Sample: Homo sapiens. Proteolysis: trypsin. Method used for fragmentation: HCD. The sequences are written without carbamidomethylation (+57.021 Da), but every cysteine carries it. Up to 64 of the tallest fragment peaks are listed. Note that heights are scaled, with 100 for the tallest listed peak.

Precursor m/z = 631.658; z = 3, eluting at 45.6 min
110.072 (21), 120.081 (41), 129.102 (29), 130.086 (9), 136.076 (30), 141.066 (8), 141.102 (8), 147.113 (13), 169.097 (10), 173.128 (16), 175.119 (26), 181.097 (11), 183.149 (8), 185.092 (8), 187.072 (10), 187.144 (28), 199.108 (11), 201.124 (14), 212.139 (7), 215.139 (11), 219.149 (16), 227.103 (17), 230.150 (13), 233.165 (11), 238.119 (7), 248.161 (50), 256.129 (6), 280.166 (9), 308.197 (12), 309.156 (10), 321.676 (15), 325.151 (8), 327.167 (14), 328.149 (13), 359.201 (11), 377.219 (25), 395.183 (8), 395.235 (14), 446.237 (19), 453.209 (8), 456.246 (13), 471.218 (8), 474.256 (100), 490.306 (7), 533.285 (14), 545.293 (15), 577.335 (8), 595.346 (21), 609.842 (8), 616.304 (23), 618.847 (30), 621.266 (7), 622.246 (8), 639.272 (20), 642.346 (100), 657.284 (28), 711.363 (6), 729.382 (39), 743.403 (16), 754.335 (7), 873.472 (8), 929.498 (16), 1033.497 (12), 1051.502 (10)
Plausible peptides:
  ADSGPTQPPLSLSPAPETK	confident, 99%
Modifications: none | Share of listed intensity explained: 64% | Cleavages seen: 11 of 18 | Organism: Homo sapiens | Neutral mass: 1891.952 Da | Stretches of unproven order: A1-D2, S3-Q7, P9-L10, P16-E17
Fragment ions: {"y6": 642.346, "y4": 474.256, "y2": 248.161, "y7": 729.382, "y12^2": 618.847, "y1-18": 129.102, "b7": 657.284, "int PPLSLS": 595.346, "b7-18": 639.272, "int PE": 227.103, "int LS-28": 173.128, "y9": 929.498, "y5": 545.293, "y6^2": 321.676, "int PTQ": 327.167, "int LS": 201.124, "int PET": 328.149, "y2-18": 230.150, "y4-18": 456.246, "y1": 147.113, "int PPL": 308.197, "b11-18": 1033.497, "int PT-18": 181.097, "int PT": 199.108, "int PTQ-18": 309.156, "b11": 1051.502, "b2": 187.072, "int PA": 169.097, "y1-17": 130.086, "int SP": 185.092, "y12-18^2": 609.842, "int PA-28": 141.102, "int GPT-18": 238.119, "b8": 754.335, "y7-18": 711.363, "int GPT": 256.129}